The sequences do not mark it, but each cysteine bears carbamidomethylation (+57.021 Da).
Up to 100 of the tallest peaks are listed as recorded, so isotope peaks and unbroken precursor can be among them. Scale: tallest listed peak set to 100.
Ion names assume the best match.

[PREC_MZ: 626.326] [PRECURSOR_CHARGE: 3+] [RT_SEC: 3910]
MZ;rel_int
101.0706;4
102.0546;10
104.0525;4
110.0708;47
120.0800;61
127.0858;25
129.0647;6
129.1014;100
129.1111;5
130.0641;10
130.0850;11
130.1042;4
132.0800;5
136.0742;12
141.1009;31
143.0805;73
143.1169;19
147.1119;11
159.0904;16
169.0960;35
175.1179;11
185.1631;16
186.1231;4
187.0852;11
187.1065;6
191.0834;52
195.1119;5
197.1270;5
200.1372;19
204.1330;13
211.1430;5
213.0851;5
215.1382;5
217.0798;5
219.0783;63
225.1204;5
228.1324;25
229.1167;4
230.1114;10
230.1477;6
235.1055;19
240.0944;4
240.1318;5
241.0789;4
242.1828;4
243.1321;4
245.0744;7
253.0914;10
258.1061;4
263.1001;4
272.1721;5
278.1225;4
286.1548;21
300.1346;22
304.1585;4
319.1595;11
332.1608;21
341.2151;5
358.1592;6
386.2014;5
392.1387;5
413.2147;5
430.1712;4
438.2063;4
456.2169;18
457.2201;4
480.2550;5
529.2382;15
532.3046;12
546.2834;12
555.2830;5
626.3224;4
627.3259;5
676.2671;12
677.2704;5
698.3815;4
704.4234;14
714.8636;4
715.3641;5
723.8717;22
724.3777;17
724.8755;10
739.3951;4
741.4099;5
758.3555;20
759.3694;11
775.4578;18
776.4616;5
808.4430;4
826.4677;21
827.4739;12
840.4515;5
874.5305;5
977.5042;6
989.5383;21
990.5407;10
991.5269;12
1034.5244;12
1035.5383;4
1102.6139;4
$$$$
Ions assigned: 104.0525: immonium M; 110.0708: immonium H; 129.1014: y1-H2O; 130.0850: y1-NH3; 147.1119: y1; 186.1231: y2-H2O; 187.1065: y2-NH3; 191.0834: a2; 204.1330: y2; 219.0783: b2; 300.1346: internal PAM; 319.1595: y3; 332.1608: b3; 413.2147: b4-H2O; 438.2063: y4-H2O; 456.2169: y4; 457.2201: y4 isotope; 480.2550: y9-H2O++; 555.2830: y5; 626.3224: parent+++; 714.8636: y14-H2O++; 715.3641: y14-NH3++; 723.8717: y14++; 724.3777: y14++ isotope; 724.8755: y14++ 2nd isotope; 739.3951: y7; 840.4515: y8; 977.5042: y9; 1034.5244: y10
Top candidate: SMIVPAMLGHTIAVHN(deam)GK
Reliability: 99%
Formula: C82H137N23O23S2 | Theoretical neutral mass: 1875.9699 Da | Taxon: Streptomyces coelicolor | Neutral mass: 1875.956 Da

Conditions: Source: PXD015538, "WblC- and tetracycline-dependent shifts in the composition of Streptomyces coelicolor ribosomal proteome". The sample is from Streptomyces coelicolor A3(2). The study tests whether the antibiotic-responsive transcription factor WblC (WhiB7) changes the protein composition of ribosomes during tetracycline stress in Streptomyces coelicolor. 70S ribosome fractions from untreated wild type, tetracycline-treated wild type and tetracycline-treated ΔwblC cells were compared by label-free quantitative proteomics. Experimental condition: strain: A3(2); material: 70S ribosome fraction; genotype: wild type; treatment: untreated. The digest was prepared with trypsin. Fragmentation was carried out by HCD, with Q Exactive as the instrument.